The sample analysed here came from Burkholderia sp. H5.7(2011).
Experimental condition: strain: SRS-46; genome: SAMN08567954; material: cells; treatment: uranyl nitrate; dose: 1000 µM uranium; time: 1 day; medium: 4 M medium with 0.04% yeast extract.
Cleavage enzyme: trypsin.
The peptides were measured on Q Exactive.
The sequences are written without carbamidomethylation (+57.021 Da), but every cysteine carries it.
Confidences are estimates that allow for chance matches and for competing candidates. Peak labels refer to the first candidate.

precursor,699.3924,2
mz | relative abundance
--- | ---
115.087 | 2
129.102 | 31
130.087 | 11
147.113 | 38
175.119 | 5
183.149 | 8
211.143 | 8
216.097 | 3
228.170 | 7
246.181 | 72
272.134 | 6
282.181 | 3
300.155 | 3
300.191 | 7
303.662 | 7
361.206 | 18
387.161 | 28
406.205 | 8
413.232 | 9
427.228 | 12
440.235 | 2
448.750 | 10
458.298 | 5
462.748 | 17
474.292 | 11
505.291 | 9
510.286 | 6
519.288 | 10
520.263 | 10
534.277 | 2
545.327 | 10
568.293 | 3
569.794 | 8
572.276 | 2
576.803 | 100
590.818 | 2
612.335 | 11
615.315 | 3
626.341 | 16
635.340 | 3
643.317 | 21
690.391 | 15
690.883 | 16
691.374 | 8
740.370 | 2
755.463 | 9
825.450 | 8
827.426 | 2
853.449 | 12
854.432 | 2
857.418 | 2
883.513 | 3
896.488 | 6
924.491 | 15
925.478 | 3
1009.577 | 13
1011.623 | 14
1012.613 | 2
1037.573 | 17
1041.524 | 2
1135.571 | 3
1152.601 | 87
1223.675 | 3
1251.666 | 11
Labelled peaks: y_1+ +K 147.113, y_2+ +V 246.181, y_3+ +D 361.206, y_4+ +L 474.292, y_5+ +A 545.327, y_7+ +PI 755.463, y_9+ +GA 883.513, y_10+ +K 1011.623, b_2+ +RD 272.134, b_3+ +D 387.161, b_5+ +KG 572.276, b_6+ +A 643.317, b_7+ +P 740.370, b_8+ +I 853.449, b_8++ 427.228, b_9+ +A 924.491, b_9++ 462.748, b_10+ +L 1037.573, b_10++ 519.288, b_11+ +D 1152.601, b_11++ 576.803, b_12+ +V 1251.666, b_12++ 626.341, y_1-H2O+ 129.102, y_1-NH3+ 130.087, y_2-H2O+ 228.170, y_12-H2O+ 1223.675, y_12-H2O++ 612.335, b_10-H2O++ 510.286, b_11-NH3+ 1135.571, b_11-NH3++ 568.293, a_6+ 615.315, a_9+ 896.488, a_10+ 1009.577, prec-H2O++ 690.391, prec-NH3++ 690.883, int. PI-CO 183.149, int. PI 211.143, int. API 282.181, int. ALD 300.155
Top hit: RDDKGAPIALDVK
Match confidence: 0.99
Competing matches: none close
PTMs: none
Mass error: +2.0 ppm
Intensity explained: 85%
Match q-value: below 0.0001